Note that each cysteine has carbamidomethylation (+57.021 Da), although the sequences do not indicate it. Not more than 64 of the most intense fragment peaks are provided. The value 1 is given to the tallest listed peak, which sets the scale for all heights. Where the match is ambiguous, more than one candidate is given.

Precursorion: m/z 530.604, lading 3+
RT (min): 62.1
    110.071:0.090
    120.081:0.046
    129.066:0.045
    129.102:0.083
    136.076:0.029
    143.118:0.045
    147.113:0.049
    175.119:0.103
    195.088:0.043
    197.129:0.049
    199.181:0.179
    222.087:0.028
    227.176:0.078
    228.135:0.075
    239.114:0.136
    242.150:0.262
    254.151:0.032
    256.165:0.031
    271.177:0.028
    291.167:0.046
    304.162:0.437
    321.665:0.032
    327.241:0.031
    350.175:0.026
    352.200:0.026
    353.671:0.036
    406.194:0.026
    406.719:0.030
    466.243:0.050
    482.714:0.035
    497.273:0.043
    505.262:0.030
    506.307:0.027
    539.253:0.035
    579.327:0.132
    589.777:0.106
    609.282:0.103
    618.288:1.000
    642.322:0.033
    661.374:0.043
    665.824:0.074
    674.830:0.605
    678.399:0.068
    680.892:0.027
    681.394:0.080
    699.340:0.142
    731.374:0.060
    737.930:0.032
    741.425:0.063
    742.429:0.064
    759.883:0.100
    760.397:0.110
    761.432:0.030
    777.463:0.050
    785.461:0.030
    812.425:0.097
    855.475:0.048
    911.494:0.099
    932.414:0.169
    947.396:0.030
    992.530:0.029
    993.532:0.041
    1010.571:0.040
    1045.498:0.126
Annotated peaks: y1 +R = 175.119, y2 +E = 304.162, y5++ +MRD = 353.671, y7++ +EE = 482.714, y8++ +L = 539.253, y9++ +T = 589.777, y10++ +G = 618.288, y11++ +L = 674.830, y12++ +L = 731.374, y13++ +G = 759.883, b2 +AG = 129.066, b3 +L = 242.150, y7-NH3 = 947.396, y10-H2O++ = 609.282, y11-H2O++ = 665.824, b13-H2O++ = 699.340, internal LL-CO = 199.181, internal LL = 227.176
Proposed peptide: AGLLGTLEEMRDER (99%)
Mods: none; Formula: C65H112N20O24S; Calculated mass: 1588.7879 Da; Bonds covered: 10 of 13; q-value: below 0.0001; Organism: Mus musculus; Precursor neutral mass: 1588.790 Da; Residues whose order the peaks leave open: M10-D12

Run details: Sampled organism(s): Mus musculus. Conditions of this sample: material: primary myoblasts; genotype: floxed control (Tnf flox); time: 2 days differentiation; extract: nuclear protein fraction. Protease used: trypsin. MS instrument: Orbitrap Exploris 480 | fragmentation: HCD.